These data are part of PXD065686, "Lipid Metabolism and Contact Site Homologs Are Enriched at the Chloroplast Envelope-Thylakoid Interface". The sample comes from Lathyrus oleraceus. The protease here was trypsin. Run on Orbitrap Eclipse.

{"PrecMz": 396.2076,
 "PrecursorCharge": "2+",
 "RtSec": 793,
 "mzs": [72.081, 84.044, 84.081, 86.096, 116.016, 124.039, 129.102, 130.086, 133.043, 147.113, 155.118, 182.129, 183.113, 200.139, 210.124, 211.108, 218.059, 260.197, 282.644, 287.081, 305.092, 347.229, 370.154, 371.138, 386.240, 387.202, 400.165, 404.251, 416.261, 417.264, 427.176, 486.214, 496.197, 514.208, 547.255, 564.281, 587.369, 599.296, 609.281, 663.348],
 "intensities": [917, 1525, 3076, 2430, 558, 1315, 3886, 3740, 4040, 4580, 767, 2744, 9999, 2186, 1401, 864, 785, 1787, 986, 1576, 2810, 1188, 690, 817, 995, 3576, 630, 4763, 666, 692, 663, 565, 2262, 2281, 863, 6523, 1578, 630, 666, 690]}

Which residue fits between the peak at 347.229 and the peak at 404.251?
The interval measures 57.022 and matches glycine (G), residue mass 57.021.

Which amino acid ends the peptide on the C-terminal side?
Lysine, symbol K.

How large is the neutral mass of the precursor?
790.401 Da, where the mass equals 2 times (m/z − 1.00728).

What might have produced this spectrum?
QVC(cam)GSLK [0.99]

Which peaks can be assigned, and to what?
72.08 -> imm(V); 84.04 -> imm(Q-NH3); 84.08 -> imm(K-NH3); 86.10 -> imm(L/I); 129.10 -> y1-H2O+; 130.09 -> y1-NH3+; 133.04 -> imm(C(cam)); 147.11 -> y1+; 200.14 -> a2+; 210.12 -> b2-H2O+; 211.11 -> b2-NH3+; 218.06 -> C(cam)G internal; 260.20 -> y2+; 282.64 -> y5++; 287.08 -> C(cam)GS-H2O internal; 305.09 -> C(cam)GS internal; 347.23 -> y3+; 370.15 -> b3-H2O+; 371.14 -> b3-NH3+; 386.24 -> y4-H2O+; 387.20 -> p-H2O++; 404.25 -> y4+; 427.18 -> b4-H2O+; 514.21 -> b5-H2O+; 547.26 -> y5-NH3+; 564.28 -> y5+; 663.35 -> y6+

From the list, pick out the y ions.
y1, y2, y3, y4, y5 and y6.

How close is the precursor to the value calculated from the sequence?
Calculated m/z: 396.2076; error: -0.1 ppm.